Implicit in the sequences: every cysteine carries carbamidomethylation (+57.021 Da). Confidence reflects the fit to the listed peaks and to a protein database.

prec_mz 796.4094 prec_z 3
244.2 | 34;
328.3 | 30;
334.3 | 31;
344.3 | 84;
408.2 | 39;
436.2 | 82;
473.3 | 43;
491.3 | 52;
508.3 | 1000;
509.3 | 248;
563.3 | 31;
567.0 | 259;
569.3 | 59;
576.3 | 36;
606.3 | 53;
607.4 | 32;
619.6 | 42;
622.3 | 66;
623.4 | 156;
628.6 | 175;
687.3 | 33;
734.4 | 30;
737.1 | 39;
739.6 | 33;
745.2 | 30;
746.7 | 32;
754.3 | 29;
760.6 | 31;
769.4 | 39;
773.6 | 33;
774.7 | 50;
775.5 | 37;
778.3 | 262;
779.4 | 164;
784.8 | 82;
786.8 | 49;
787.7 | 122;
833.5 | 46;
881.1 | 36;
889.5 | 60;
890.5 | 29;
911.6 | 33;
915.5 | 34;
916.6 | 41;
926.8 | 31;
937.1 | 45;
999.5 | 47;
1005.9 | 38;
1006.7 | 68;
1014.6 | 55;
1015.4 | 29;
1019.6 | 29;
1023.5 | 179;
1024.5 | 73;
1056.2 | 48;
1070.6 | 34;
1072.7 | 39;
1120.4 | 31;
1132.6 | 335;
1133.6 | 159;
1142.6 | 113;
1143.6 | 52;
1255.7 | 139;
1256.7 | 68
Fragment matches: 244.2: y2 | 328.3: b3 | 567.0: y10++ | 606.3: y5-NH3 | 623.4: y5 or y11++ | 628.6: b11++ or b5 | 687.3: y12++ | 734.4: b13++ | 737.1: y13++ | 778.3: b14++ | 833.5: y7 | 915.5: b8 | 1014.6: b9 | 1132.6: y10 | 1133.6: y10 isotope | 1142.6: b10 | 1143.6: b10 isotope | 1255.7: b11 | 1256.7: b11 isotope
Call: LLTNWGTEVQLPDSPITYDPK 0.99
Chemical formula: C109H167N25O35; Intensity explained: 37%; Order not shown by the fragments: L1-T3, N4-E8, P12-D13, P15-D19, P20-K21

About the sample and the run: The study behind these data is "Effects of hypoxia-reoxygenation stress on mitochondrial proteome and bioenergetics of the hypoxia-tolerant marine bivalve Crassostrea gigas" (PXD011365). Biological source: Magallana gigas. Recorded for this sample: material: gill mitochondria; extract: phosphoprotein-enriched mitochondrial proteins. The proteins were cleaved with trypsin. Precursors were fragmented using CID. Fragment masses are of low resolution, good to about 0.5 m/z.